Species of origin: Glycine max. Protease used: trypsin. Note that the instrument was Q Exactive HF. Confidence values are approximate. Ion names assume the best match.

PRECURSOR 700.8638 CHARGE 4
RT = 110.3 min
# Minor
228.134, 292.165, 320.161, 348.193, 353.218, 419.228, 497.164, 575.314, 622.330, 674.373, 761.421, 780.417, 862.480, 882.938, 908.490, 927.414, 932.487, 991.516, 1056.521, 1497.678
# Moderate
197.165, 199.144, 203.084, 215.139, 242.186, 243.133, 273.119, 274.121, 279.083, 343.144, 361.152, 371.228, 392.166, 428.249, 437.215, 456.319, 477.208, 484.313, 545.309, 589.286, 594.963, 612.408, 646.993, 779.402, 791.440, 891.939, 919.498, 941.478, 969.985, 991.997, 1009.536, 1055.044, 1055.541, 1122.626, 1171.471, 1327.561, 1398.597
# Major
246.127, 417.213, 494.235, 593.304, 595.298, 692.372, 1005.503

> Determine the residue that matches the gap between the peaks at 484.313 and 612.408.
Gap of 128.095 observed, consistent with residue mass 128.095 for lysine (K).

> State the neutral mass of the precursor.
Result 2799.426 Da; calc: (m/z − 1.00728) × 4.

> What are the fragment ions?
mz,ion
199.144,int VV
215.139,int IE-CO
228.134,int VGA
242.186,b2+
243.133,int IE
273.119,y2-NH3+
353.218,b3-H2O+
371.228,b3+
437.215,y3+
456.319,a4+
477.208,y4-NH3+
484.313,b4+
494.235,y4+
497.164,int HDED
593.304,y5+
594.963,b15+++
595.298,b15+++ iso1
612.408,b5+
646.993,b17+++
692.372,y6+
791.440,y7+
862.480,y8+
882.938,b15-H2O++
891.939,b15++
919.498,y9+
941.478,b16++
969.985,b17++
1005.503,b18++
1055.044,b19++
1055.541,b19++ iso1

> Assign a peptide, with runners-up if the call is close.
{"KIELKPGFLMEHDEDVGAVVVGFDR": 0.99}

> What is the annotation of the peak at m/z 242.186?
mz=242.186; ion=b2+; description=the first 2 residues (KI), charge 1+

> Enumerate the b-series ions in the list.
b2, b3, b4, b5, b15, b16, b17, b18 and b19.

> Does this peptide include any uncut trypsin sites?
1 found, after K1.

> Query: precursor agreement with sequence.
Theory gives m/z 700.8639; the error is then -0.2 ppm.